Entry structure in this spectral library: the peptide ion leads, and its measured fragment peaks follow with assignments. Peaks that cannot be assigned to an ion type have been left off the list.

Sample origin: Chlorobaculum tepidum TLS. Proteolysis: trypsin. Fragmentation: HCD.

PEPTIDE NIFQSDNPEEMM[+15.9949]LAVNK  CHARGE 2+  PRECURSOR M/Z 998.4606
200.139, 1000 a2+ / 227.103, 90 int PE / 228.134, 371 b2+ /
244.130, 100 y2-NH3+ / 261.156, 332 y2+ / 276.134, 196 int FQ /
356.145, 125 int PEE / 360.224, 153 y3+ / 375.201, 162 b3+ /
431.261, 150 y4+ / 487.185, 94 int PEEM / 544.346, 129 y5+ /
691.380, 100 y6+ / 1080.507, 293 y9+ / 1113.562, 144 y10-CH4SO+ /
1177.557, 216 y10+
ID confidence: probable
Lower-ranked matches: NIFQSDNPEEM[+15.9949]MLAVNK, unlikely

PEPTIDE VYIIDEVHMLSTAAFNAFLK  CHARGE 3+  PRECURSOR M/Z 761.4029
229.117, 59 int ID / 235.143, 1000 a2+ / 245.077, 62 int DE /
260.196, 75 y2+ / 262.118, 103 int FN / 263.138, 614 b2+ /
269.107, 106 int HM / 333.155, 85 int AFN / 342.201, 73 int IID /
358.161, 68 int IDE / 376.224, 113 b3+ / 407.263, 56 y3+ /
457.228, 51 int IDEV / 471.244, 70 int IIDE / 592.343, 104 y5+ /
725.875, 128 y13++ / 739.412, 154 y6+ / 810.446, 118 y7+ /
881.484, 69 y8+ / 897.439, 76 y16++ / 953.988, 103 y17++ /
982.533, 94 y9+ / 1010.525, 141 y18++ / 1069.564, 246 y10+ /
1182.644, 284 y11+ / 1282.650, 66 b11-H2O+ / 1313.689, 237 y12+ /
1450.743, 254 y13+
ID confidence: confident

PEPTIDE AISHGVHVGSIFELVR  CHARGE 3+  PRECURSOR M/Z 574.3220
185.128, 122 b2+ / 201.123, 55 int IS / 225.098, 165 int SH /
282.119, 110 int SHG / 294.156, 89 int HGV / 351.687, 222 b7++ /
381.188, 192 int SHGV / 387.271, 127 y3+ / 390.202, 56 int IFE /
393.226, 40 int GVHV / 401.223, 49 b8++ / 409.217, 31 b4+ /
429.733, 73 b9++ / 431.211, 32 int HGVH / 464.243, 167 b10-H2O++ /
466.240, 45 b5+ / 473.248, 84 b10++ / 516.314, 152 y4+ /
520.784, 44 b11-H2O++ / 537.316, 41 a6+ / 565.309, 105 b6+ /
578.826, 88 y10++ / 646.361, 34 y5-NH3+ / 656.873, 67 y12++ /
657.374, 68 y12++ 13C / 663.382, 538 y5+ / 702.367, 240 b7+ /
725.404, 118 y13++ / 759.914, 47 y14-H2O++ / 768.916, 390 y14++ /
776.467, 121 y6+ / 863.497, 225 y7+ / 902.506, 59 y8-H2O+ /
920.519, 1000 y8+ / 927.472, 43 b10-H2O+ / 1019.587, 308 y9+ /
1156.647, 208 y10+ / 1255.710, 41 y11+ / 1312.737, 78 y12+
ID confidence: confident